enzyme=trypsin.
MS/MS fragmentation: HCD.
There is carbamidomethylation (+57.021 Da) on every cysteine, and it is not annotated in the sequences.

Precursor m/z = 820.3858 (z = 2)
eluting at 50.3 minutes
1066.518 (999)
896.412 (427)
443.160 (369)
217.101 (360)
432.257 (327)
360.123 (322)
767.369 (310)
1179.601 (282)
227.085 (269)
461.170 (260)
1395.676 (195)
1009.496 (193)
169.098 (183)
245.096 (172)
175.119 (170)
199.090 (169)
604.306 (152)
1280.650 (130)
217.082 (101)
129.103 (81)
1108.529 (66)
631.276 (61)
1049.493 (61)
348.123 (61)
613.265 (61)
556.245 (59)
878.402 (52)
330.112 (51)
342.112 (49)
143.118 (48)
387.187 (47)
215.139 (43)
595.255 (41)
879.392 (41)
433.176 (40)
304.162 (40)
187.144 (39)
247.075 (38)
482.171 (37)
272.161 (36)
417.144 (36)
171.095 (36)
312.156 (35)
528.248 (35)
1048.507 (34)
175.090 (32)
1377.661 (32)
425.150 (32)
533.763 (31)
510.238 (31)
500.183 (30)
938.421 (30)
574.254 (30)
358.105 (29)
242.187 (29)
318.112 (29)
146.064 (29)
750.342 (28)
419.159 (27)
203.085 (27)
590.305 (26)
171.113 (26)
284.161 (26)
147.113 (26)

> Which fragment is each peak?
143.12 = int LG-CO; 171.11 = int LG; 175.12 = y1; 187.14 = int TL-CO; 215.14 = int TL; 217.08 = int DT; 217.10 = a2; 227.09 = b2-H2O; 245.10 = b2; 247.08 = int MD; 272.16 = int TLG; 304.16 = y2; 330.11 = int MDT-H2O; 342.11 = b3-H2O; 348.12 = int MDT; 360.12 = b3; 387.19 = int DTLG; 432.26 = y3; 433.18 = a4; 443.16 = b4-H2O; 461.17 = b4; 533.76 = y9++; 556.25 = b5-H2O; 574.25 = b5; 590.31 = y10++; 604.31 = y5; 613.27 = b6-H2O; 631.28 = b6; 750.34 = y6-NH3; 767.37 = y6; 878.40 = y7-H2O; 879.39 = y7-NH3; 896.41 = y7; 1009.50 = y8; 1048.51 = y9-H2O; 1049.49 = y9-NH3; 1066.52 = y9; 1179.60 = y10; 1280.65 = y11; 1377.66 = y12-H2O; 1395.68 = y12

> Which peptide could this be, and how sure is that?
[Acetyl]-AMDTLGIEYGDKER, probability 0.99